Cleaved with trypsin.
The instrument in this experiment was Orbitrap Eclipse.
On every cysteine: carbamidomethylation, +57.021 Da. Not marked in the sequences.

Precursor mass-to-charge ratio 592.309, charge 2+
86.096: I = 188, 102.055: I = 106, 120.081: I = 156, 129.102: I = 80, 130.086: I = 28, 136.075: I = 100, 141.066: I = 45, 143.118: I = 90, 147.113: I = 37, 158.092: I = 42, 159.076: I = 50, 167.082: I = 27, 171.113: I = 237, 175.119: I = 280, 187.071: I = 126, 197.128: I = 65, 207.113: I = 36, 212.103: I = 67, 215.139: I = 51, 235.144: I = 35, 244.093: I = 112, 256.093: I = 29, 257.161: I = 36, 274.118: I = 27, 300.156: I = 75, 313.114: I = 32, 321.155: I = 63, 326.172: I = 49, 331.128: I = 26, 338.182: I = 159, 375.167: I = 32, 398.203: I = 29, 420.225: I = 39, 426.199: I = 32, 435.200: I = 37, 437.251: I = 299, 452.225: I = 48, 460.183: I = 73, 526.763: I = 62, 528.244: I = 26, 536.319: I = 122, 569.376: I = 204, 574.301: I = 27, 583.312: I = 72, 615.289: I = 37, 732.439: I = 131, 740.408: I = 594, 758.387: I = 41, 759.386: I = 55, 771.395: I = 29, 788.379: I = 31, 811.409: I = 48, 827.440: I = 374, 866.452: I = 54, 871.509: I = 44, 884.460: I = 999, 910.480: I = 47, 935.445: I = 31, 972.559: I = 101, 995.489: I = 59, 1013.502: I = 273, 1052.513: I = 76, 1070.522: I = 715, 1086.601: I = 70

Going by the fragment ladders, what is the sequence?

Precursor (2+) at m/z 592.309: neutral mass 1182.603 Da.

The y ions, taken from the C-terminus, build up from water plus a proton (19.018):
y1 175.119: +156.101 = R
y2 338.182: +163.063 = Y
y3 437.251: +99.069 = V
y4 536.319: +99.068 = V
y6 740.408: +204.089 = a gap, perhaps F + G
y7 827.440: +87.032 = S
y8 884.460: +57.020 = G
y9 1013.502: +129.042 = E
y10 1070.522: +57.020 = G
Delta (MH+ - last y): 113.09 = L/I

b series read N-terminus first; origin at a proton (1.007):
b2 171.113: +170.106 = a gap, perhaps A + V, or G + L/I
b3 300.156: +129.043 = E

So far the sequence reads LGEGS[204.089]VVYR, with masses in place of the unread parts. Any L could be I.

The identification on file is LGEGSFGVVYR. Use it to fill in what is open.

FG accounts for the 204.089 gap (calc. 204.090).
Whole peptide: calculated 1182.603 Da, measured 1182.603.

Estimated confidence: near certain
Assigned peaks:
  86.096 imm. L/I
  102.055 imm. E
  120.081 imm. F
  136.075 imm. Y
  143.118 a2
  158.092 y1-17
  159.076 GE-28 internal
  171.113 b2
  175.119 y1
  187.071 GE internal
  244.093 GEG internal
  300.156 b3
  321.155 y2-17
  338.182 y2
  420.225 y3-17
  426.199 b5-18
  437.251 y3
  526.763 y10-18^2
  536.319 y4
  740.408 y6
  827.440 y7
  866.452 y8-18
  884.460 y8
  995.489 y9-18
  1013.502 y9
  1052.513 y10-18
  1070.522 y10